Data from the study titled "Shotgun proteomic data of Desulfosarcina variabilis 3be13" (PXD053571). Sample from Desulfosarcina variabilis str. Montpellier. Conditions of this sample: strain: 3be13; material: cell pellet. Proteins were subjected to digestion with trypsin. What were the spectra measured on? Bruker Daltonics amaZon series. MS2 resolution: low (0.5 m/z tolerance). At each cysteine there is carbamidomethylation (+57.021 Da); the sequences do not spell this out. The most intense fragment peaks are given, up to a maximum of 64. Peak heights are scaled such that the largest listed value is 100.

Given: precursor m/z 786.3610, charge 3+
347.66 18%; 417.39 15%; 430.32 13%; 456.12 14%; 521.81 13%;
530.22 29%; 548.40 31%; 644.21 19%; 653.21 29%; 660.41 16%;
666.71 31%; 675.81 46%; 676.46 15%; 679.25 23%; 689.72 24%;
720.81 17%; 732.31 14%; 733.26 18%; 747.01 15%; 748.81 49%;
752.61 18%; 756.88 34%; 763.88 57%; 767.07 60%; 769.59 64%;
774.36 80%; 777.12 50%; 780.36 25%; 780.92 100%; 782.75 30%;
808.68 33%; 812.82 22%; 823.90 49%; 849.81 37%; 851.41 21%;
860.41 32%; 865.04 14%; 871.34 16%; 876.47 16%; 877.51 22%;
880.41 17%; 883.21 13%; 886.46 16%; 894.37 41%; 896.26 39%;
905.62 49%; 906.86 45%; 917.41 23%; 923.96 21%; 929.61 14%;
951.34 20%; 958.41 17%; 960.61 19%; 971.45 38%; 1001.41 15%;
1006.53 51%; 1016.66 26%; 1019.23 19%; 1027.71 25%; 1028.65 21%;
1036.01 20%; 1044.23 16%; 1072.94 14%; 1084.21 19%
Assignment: IDNLGFGQYDNIITNMMLER
Match probability: 0.90
PTMs: none | Error: -24.6 ppm | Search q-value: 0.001 | Measured neutral mass: 2356.061 Da | Order taken from the database: I1-L4, G5-F6, G7-Q8, Y9-I13, T14-N15, E19-R20
Marked peaks:
417.39	y3
456.12	b4
530.22	y4-H2O
548.40	y4
660.41	b6
675.81	b12++ or y11++
679.25	y5
732.31	b13++
756.88	y12++
849.81	y14++
876.47	y7-H2O
894.37	y7
905.62	b16++
951.34	y16++
971.45	b17++
1027.71	b18++